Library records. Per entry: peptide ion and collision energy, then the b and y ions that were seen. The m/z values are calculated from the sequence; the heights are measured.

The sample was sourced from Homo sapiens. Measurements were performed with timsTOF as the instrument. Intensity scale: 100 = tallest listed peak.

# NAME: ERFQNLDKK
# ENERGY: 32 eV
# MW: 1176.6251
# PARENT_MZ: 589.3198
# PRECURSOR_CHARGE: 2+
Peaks
MZ=1031.527|INT=18 = b8
MZ=903.432|INT=100 = b7
MZ=892.489|INT=46 = y7
MZ=788.405|INT=26 = b6
MZ=675.321|INT=72 = b5
MZ=617.362|INT=48 = y5
MZ=561.278|INT=58 = b4
MZ=503.319|INT=25 = y4
MZ=390.235|INT=33 = y3
MZ=286.151|INT=31 = b2
MZ=275.208|INT=27 = y2

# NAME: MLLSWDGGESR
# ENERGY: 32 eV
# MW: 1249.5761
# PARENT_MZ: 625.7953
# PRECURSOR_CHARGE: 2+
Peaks
MZ=1119.543|INT=30 = y10
MZ=1006.459|INT=33 = y9
MZ=989.440|INT=38 = b9
MZ=893.375|INT=81 = y8
MZ=860.397|INT=39 = b8
MZ=806.343|INT=100 = y7
MZ=620.263|INT=48 = y6
MZ=505.237|INT=70 = y5
MZ=445.248|INT=56 = b4
MZ=391.194|INT=66 = y3
MZ=358.216|INT=52 = b3

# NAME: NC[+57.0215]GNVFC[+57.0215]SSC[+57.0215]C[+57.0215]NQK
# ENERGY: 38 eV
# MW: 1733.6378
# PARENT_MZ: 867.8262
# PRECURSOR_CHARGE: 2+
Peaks
MZ=1460.572|INT=35 = y12
MZ=1289.507|INT=50 = y10
MZ=1190.439|INT=86 = y9
MZ=1186.407|INT=60 = b10
MZ=1043.370|INT=59 = y8
MZ=1026.377|INT=46 = b9
MZ=883.340|INT=43 = y7
MZ=796.308|INT=41 = y6
MZ=709.276|INT=93 = y5
MZ=549.245|INT=100 = y4
MZ=545.214|INT=33 = b5
MZ=446.145|INT=94 = b4
MZ=389.214|INT=90 = y3
MZ=332.102|INT=70 = b3

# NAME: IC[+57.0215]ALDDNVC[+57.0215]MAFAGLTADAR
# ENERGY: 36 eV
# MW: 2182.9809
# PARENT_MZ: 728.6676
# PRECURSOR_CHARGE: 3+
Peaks
MZ=1283.587|INT=7 = y12
MZ=1263.517|INT=15 = b11
MZ=1192.479|INT=12 = b10
MZ=1123.556|INT=10 = y11
MZ=1061.439|INT=33 = b9
MZ=992.516|INT=11 = y10
MZ=921.479|INT=71 = y9
MZ=901.408|INT=27 = b8
MZ=802.340|INT=33 = b7
MZ=774.410|INT=33 = y8
MZ=703.373|INT=100 = y7
MZ=688.297|INT=11 = b6
MZ=646.352|INT=29 = y6
MZ=642.297|INT=19 = y12^2+
MZ=573.270|INT=37 = b5
MZ=533.268|INT=83 = y5
MZ=496.762|INT=20 = y10^2+
MZ=458.243|INT=14 = b4
MZ=432.220|INT=18 = y4
MZ=361.183|INT=23 = y3
MZ=345.159|INT=19 = b3
MZ=274.122|INT=38 = b2
MZ=246.156|INT=21 = y2

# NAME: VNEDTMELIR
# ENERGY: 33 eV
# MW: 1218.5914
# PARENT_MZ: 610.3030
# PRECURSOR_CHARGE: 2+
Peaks
MZ=1120.530|INT=20 = y9
MZ=1006.487|INT=66 = y8
MZ=877.445|INT=65 = y7
MZ=762.418|INT=100 = y6
MZ=690.276|INT=43 = b6
MZ=661.370|INT=84 = y5
MZ=559.236|INT=27 = b5
MZ=530.330|INT=100 = y4
MZ=458.188|INT=37 = b4
MZ=401.287|INT=27 = y3
MZ=343.161|INT=46 = b3
MZ=288.203|INT=26 = y2
MZ=214.119|INT=53 = b2

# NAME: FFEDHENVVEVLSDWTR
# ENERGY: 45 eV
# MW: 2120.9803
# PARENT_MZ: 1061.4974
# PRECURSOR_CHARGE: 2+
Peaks
MZ=1458.690|INT=31 = b12
MZ=1446.722|INT=27 = y12
MZ=1345.606|INT=59 = b11
MZ=1317.680|INT=62 = y11
MZ=1203.637|INT=35 = y10
MZ=1117.495|INT=68 = b9
MZ=1104.568|INT=84 = y9
MZ=1018.427|INT=67 = b8
MZ=1005.500|INT=82 = y8
MZ=919.358|INT=77 = b7
MZ=876.457|INT=65 = y7
MZ=805.315|INT=66 = b6
MZ=777.389|INT=79 = y6
MZ=676.273|INT=67 = b5
MZ=664.305|INT=41 = y5
MZ=577.273|INT=36 = y4
MZ=539.214|INT=69 = b4
MZ=462.246|INT=100 = y3
MZ=295.144|INT=29 = b2
MZ=276.167|INT=61 = y2

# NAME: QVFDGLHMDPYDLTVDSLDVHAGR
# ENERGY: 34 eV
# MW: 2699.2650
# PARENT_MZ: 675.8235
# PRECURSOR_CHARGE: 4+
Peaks
MZ=1169.591|INT=30 = y11
MZ=1163.542|INT=16 = y21^2+
MZ=1068.543|INT=15 = y10
MZ=1020.976|INT=16 = y18^2+
MZ=969.475|INT=62 = y9
MZ=952.446|INT=20 = y17^2+
MZ=854.448|INT=23 = y8
MZ=829.413|INT=42 = y15^2+
MZ=767.416|INT=30 = y7
MZ=766.348|INT=16 = b13^2+
MZ=709.806|INT=29 = b12^2+
MZ=699.355|INT=40 = y13^2+
MZ=654.332|INT=55 = y6
MZ=539.305|INT=30 = y5
MZ=534.775|INT=100 = y10^2+
MZ=522.234|INT=22 = b9^2+
MZ=485.241|INT=24 = y9^2+
MZ=440.236|INT=23 = y4
MZ=427.728|INT=47 = y8^2+
MZ=303.178|INT=16 = y3

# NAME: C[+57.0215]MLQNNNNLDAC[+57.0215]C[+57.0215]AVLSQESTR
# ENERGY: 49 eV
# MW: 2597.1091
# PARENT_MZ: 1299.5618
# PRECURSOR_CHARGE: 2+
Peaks
MZ=1496.647|INT=40 = y13
MZ=1381.620|INT=85 = y12
MZ=1217.504|INT=61 = b10
MZ=1150.552|INT=72 = y10
MZ=990.521|INT=48 = y9
MZ=919.484|INT=97 = y8
MZ=820.416|INT=93 = y7
MZ=761.307|INT=45 = b6
MZ=707.332|INT=100 = y6
MZ=647.264|INT=39 = b5
MZ=363.199|INT=63 = y3

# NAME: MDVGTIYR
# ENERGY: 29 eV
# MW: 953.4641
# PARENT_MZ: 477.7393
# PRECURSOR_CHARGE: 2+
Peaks
MZ=823.431|INT=26 = y7
MZ=780.360|INT=11 = b7
MZ=708.404|INT=29 = y6
MZ=609.336|INT=100 = y5
MZ=552.314|INT=18 = y4
MZ=451.266|INT=10 = y3
MZ=403.165|INT=10 = b4
MZ=338.182|INT=8 = y2
MZ=247.075|INT=20 = b2

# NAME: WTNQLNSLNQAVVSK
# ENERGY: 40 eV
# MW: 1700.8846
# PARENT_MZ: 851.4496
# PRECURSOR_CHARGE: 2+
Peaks
MZ=1515.812|INT=91 = y14
MZ=1414.765|INT=28 = y13
MZ=1369.686|INT=18 = b12
MZ=1300.722|INT=39 = y12
MZ=1199.580|INT=40 = b10
MZ=1172.663|INT=77 = y11
MZ=1071.522|INT=52 = b9
MZ=1059.579|INT=56 = y10
MZ=957.479|INT=41 = b8
MZ=945.536|INT=100 = y9
MZ=858.504|INT=45 = y8
MZ=844.395|INT=46 = b7
MZ=757.363|INT=48 = b6
MZ=745.420|INT=54 = y7
MZ=643.320|INT=72 = b5
MZ=631.377|INT=53 = y6
MZ=530.236|INT=76 = b4
MZ=503.319|INT=62 = y5
MZ=432.282|INT=60 = y4
MZ=402.177|INT=49 = b3
MZ=333.213|INT=70 = y3
MZ=288.134|INT=56 = b2
MZ=234.145|INT=42 = y2

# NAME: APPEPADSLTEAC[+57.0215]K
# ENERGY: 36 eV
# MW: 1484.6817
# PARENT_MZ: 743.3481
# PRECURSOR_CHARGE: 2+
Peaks
MZ=1317.599|INT=62 = y12
MZ=1220.546|INT=16 = y11
MZ=1091.504|INT=20 = y10
MZ=994.451|INT=23 = y9
MZ=923.414|INT=10 = y8
MZ=878.425|INT=23 = b9
MZ=808.387|INT=49 = y7
MZ=765.341|INT=26 = b8
MZ=721.355|INT=15 = y6
MZ=678.309|INT=29 = b7
MZ=608.271|INT=48 = y5
MZ=563.282|INT=29 = b6
MZ=507.223|INT=13 = y4
MZ=492.245|INT=35 = b5
MZ=395.193|INT=100 = b4
MZ=378.181|INT=32 = y3
MZ=307.143|INT=27 = y2
MZ=266.150|INT=31 = b3

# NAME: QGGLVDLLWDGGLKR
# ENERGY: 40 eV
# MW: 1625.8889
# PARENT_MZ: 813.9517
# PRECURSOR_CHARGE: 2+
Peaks
MZ=1441.816|INT=8 = y13
MZ=1271.711|INT=28 = y11
MZ=1172.642|INT=24 = y10
MZ=1154.584|INT=10 = b11
MZ=1097.563|INT=42 = b10
MZ=1057.615|INT=30 = y9
MZ=982.536|INT=14 = b9
MZ=944.531|INT=80 = y8
MZ=831.447|INT=47 = y7
MZ=796.456|INT=34 = b8
MZ=683.372|INT=37 = b7
MZ=645.368|INT=33 = y6
MZ=570.288|INT=32 = b6
MZ=530.341|INT=100 = y5
MZ=473.319|INT=19 = y4
MZ=455.261|INT=27 = b5
MZ=416.298|INT=28 = y3
MZ=356.193|INT=32 = b4
MZ=303.214|INT=66 = y2
MZ=243.109|INT=30 = b3